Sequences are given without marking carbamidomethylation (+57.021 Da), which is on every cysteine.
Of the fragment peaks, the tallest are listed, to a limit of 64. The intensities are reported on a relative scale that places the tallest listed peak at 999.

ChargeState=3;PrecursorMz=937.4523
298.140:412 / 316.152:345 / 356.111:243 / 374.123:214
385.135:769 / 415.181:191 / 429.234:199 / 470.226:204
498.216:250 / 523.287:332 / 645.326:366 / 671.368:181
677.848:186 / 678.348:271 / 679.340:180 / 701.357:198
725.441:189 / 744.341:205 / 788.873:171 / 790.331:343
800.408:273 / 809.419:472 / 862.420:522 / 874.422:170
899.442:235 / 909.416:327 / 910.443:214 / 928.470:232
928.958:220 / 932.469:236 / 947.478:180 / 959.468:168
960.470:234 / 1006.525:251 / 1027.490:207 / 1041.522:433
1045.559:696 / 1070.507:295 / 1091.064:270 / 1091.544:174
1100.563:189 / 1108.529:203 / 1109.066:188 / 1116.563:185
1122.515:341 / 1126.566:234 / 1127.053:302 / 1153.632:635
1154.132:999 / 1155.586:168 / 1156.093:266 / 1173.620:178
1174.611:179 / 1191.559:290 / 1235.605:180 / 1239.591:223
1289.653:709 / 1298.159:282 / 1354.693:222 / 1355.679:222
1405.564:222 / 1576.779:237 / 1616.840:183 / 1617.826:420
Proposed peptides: {"VSEIELSDDVFGTEPN(+0.98)AHLFYEVAK": "85%"}
Modifications: deamidation on N16; Calculated monoisotopic mass: 2809.3334 Da; Explained intensity: 27%; Bonds covered: 8 of 24; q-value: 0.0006; Protein: Large ribosomal subunit protein uL4 (rplD, Q1D774); Protein positions: 14-38; Taxon: Myxococcus xanthus; Order not shown by the fragments: V1-E3, S7-V10, G12-E14, P15-A17, H18-K25
Assignments: b3-H2O (298.140), b3 (316.152), b4 (429.234), y11++ (645.326), b6 (671.368), y14++ (788.873), y15++ (862.420), y17-H2O++ (960.470), y8 (1006.525), y19++ (1070.507), y20++ (1127.053), y10-H2O (1174.611), y21++ (1191.559), y22-NH3++ (1239.591), y11 (1289.653), y14 (1576.779)

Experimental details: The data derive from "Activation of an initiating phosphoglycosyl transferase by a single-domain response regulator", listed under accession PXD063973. Source species: Myxococcus xanthus DK 1622. Sample conditions: strain: DK1622 background; material: cells. Digestion was done with trypsin. Precursors were fragmented using HCD; instrument: Orbitrap Exploris 480.